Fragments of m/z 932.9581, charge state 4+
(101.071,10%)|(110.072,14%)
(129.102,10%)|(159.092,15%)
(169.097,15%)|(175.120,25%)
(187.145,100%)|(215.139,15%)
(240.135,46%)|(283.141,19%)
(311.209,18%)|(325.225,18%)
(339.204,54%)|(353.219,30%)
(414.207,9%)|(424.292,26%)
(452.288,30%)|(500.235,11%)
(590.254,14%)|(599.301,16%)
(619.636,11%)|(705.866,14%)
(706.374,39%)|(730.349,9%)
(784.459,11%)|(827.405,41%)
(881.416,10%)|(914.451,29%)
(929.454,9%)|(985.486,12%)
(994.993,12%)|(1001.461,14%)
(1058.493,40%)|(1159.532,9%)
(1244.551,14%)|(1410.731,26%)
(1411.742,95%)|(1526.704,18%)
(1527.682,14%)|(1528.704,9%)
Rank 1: TIPTSVDHTPKPHPASPTHSLPAN(deam)WGSSPSFSAYR
Reliability: tentative, 45%
Alternatives: TIPTSVDHTPKPHPASPTHSLPANWGSSPSFSAYR isolated at M+1 - doubtful, 30%
Either deamidation, or the instrument picked a heavier isotope.
Assigned peaks, taking the likeliest candidate:
m/z 175.120: y1
m/z 730.349: y6
m/z 827.405: y7
m/z 414.207: y7^2
m/z 914.451: y8
m/z 1001.461: y9
m/z 1058.493: y10
m/z 1244.551: y11
m/z 1527.682: y14
m/z 1159.532: y22^2
m/z 215.139: b2
m/z 1411.742: b13
m/z 706.374: b13^2
m/z 187.145: a2
m/z 169.097: internal PA
m/z 500.235: internal PTSVD
m/z 110.072: H immonium
m/z 159.092: W immonium

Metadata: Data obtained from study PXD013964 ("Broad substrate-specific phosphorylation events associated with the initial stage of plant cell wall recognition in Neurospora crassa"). This sample is of Neurospora crassa origin. Recorded for this sample: strain: FGSC 2489; genotype: wild type; medium: Vogel's salts, pre-grown on 2% sucrose; treatment: D-xylose; dose: 2 mM; time: 2 minute. Enzyme: trypsin. The instrument was Q Exactive.